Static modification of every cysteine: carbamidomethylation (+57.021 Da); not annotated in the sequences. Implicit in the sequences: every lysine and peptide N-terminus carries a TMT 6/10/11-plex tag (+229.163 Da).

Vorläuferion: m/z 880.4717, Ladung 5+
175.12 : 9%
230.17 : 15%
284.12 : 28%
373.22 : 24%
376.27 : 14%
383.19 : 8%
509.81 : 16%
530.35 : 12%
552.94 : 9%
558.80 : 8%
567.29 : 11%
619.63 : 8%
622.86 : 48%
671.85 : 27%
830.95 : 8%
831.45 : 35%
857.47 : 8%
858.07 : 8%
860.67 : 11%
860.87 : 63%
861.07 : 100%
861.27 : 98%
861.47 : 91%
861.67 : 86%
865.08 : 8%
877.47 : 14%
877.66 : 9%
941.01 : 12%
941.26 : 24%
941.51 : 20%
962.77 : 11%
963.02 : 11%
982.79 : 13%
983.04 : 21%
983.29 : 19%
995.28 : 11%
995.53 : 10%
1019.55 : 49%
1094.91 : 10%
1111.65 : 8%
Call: TVGPVSLIDQGMKPEEESKVEDPEIPRPLS[+79.9663]PTR 0.55
Assigned peaks:
175.12 : 9% y1
230.17 : 15% tag ion
284.12 : 28% unassigned
373.22 : 24% y3
376.27 : 14% unassigned
383.19 : 8% unassigned
509.81 : 16% y9-H3PO4^2+
530.35 : 12% unassigned
552.94 : 9% unassigned
558.80 : 8% y9^2+
567.29 : 11% unassigned
619.63 : 8% unassigned
622.86 : 48% y11-H3PO4^2+
671.85 : 27% y11^2+
830.95 : 8% unassigned
831.45 : 35% unassigned
857.47 : 8% unassigned
858.07 : 8% unassigned
860.67 : 11% unassigned
860.87 : 63% precursor-H3PO4^5+
861.07 : 100% precursor-H3PO4^5+ isotope
861.27 : 98% precursor-H3PO4^5+ 2nd isotope
861.47 : 91% precursor-H3PO4^5+ 3rd isotope
861.67 : 86% unassigned
865.08 : 8% unassigned
877.47 : 14% unassigned
877.66 : 9% unassigned
941.01 : 12% unassigned
941.26 : 24% unassigned
941.51 : 20% unassigned
962.77 : 11% unassigned
963.02 : 11% unassigned
982.79 : 13% unassigned
983.04 : 21% unassigned
983.29 : 19% unassigned
995.28 : 11% unassigned
995.53 : 10% unassigned
1019.55 : 49% b22^3+
1094.91 : 10% b24^3+
1111.65 : 8% b9

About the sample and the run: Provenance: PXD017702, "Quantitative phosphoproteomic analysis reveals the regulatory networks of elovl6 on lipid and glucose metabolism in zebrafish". The origin of the sample is Danio rerio. Experimental condition: material: liver; extract: IMAC phosphopeptide enrichment; tmt mix: wild type and elovl6 knockout livers. enzyme=trypsin. Instrument: Q Exactive Plus (fragmentation by HCD).